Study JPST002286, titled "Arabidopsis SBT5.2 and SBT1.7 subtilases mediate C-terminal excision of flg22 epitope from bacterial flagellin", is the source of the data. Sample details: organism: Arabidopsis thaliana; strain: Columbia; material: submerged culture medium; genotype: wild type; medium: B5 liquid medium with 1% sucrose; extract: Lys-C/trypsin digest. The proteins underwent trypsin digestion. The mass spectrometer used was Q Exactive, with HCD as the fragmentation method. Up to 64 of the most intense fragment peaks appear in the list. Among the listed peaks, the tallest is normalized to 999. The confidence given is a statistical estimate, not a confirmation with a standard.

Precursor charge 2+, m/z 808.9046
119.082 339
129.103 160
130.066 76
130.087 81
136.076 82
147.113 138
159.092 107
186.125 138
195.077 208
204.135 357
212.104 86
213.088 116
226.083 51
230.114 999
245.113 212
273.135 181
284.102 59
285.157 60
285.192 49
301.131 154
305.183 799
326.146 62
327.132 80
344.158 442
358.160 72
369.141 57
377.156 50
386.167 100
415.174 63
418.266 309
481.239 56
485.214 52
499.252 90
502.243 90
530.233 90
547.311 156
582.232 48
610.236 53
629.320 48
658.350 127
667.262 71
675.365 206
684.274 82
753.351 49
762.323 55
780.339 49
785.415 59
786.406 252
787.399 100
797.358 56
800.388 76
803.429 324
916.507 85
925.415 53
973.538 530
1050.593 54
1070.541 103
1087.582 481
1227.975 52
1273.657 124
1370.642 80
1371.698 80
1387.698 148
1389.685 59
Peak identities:
m/z 129.103: y1-H2O
m/z 130.087: y1-NH3
m/z 147.113: y1
m/z 159.092: immonium W
m/z 186.125: y2-H2O
m/z 204.135: y2
m/z 212.104: b2-H2O
m/z 213.088: b2-NH3
m/z 230.114: b2
m/z 273.135: internal NW-CO
m/z 285.157: internal NGI
m/z 301.131: internal NW
m/z 305.183: y3
m/z 326.146: b3-H2O
m/z 327.132: b3-NH3
m/z 344.158: b3
m/z 386.167: internal QQE
m/z 415.174: internal NWN
m/z 418.266: y4
m/z 499.252: internal IQQE
m/z 502.243: a4
m/z 530.233: b4
m/z 547.311: y5
m/z 658.350: y6-NH3
m/z 675.365: y6
m/z 684.274: b6-NH3
m/z 785.415: y7-H2O
m/z 786.406: y7-NH3
m/z 797.358: b7-NH3
m/z 800.388: precursor-NH3(2+)
m/z 803.429: y7
m/z 916.507: y8
m/z 925.415: b8-NH3
m/z 973.538: y9
m/z 1070.541: y10-NH3
m/z 1087.582: y10
m/z 1273.657: y11
m/z 1387.698: y12
Proposed sequence: TQNWNGIQQEITGK
Confidence: confident
Formula: C69H109N21O24
Theoretical neutral mass: 1615.7954 Da
Error: -0.5 ppm
Intensity explained: 78%
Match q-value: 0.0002
Stretches of unproven order: T1-Q2